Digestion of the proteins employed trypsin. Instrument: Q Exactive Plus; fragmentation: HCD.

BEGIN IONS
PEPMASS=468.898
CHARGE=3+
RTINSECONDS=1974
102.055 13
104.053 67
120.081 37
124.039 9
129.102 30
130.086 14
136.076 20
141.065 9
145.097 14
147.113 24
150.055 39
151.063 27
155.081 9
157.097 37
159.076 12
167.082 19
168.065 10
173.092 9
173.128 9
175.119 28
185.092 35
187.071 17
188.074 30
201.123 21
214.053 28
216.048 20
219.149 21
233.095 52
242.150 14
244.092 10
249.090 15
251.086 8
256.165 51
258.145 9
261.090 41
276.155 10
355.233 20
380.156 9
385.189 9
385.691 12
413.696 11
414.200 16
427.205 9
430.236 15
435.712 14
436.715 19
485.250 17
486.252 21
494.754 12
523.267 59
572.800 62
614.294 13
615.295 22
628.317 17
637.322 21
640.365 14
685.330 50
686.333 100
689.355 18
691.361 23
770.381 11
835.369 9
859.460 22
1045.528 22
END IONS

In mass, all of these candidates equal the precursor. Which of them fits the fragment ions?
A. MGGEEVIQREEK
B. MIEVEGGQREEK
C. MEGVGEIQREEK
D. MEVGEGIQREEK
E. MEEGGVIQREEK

Best fit: D
b and y ion matches: 4 for A, 4 for B, 7 for C, 11 for D and 6 for E.

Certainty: 0.99
Fragment assignments: 147.113 = y1+, 276.155 = y2+, 689.355 = y5+, 859.460 = y7+, 430.236 = y7++, 494.754 = y8++, 1045.528 = y9+, 523.267 = y9++, 572.800 = y10++, 637.322 = y11++, 261.090 = b2+, 129.102 = y1-H2O+, 130.086 = y1-NH3+, 258.145 = y2-H2O+, 628.317 = y11-H2O++, 233.095 = a2+, 244.092 = int. GEG, 102.055 = Imm-E, 104.053 = Imm-M